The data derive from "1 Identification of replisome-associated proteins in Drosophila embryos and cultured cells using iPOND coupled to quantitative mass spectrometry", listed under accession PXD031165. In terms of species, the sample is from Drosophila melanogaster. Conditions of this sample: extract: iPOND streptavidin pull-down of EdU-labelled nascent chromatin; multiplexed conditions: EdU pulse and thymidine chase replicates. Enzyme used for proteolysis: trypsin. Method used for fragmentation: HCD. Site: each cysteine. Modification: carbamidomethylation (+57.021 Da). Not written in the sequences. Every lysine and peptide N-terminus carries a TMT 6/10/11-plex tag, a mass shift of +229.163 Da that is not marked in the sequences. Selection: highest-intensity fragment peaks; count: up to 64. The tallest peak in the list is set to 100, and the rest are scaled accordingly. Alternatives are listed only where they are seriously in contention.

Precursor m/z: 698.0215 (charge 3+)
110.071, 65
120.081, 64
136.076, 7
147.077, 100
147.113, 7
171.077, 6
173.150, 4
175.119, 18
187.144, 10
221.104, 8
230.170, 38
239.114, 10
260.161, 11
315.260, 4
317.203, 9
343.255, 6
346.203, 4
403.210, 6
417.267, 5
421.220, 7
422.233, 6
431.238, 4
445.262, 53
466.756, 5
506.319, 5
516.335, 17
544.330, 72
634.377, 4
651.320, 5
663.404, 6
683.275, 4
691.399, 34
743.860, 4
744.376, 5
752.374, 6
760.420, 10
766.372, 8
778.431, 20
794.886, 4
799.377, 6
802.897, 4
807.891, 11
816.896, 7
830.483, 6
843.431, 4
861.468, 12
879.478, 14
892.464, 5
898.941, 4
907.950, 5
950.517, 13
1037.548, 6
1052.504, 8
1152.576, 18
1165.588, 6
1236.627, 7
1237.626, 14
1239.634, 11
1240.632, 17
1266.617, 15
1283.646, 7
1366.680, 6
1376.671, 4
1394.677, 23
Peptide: SQVFSTASDNQHTVTIQ
Chance of being right: 0.99
Monoisotopic mass: 2091.0436 Da
Explained intensity: 74%
Cleavages seen: 15 of 16
Observed mass: 2091.043 Da
Labelled peaks:
mz,ion
110.071,immonium H
120.081,immonium F
147.077,y1
221.104,int HT-H2O
230.170,intact tag
239.114,int HT
260.161,y2
317.203,b1
417.267,a2
445.262,b2
516.335,a3
544.330,b3
663.404,a4
691.399,b4
760.420,b5-H2O
766.372,b12++
778.431,b5
807.891,b13-H2O++
816.896,b13++
861.468,b6-H2O
879.478,b6
907.950,b15-H2O++
950.517,b7
1037.548,b8
1152.576,b9
1266.617,b10
1366.680,a11
1376.671,b11-H2O
1394.677,b11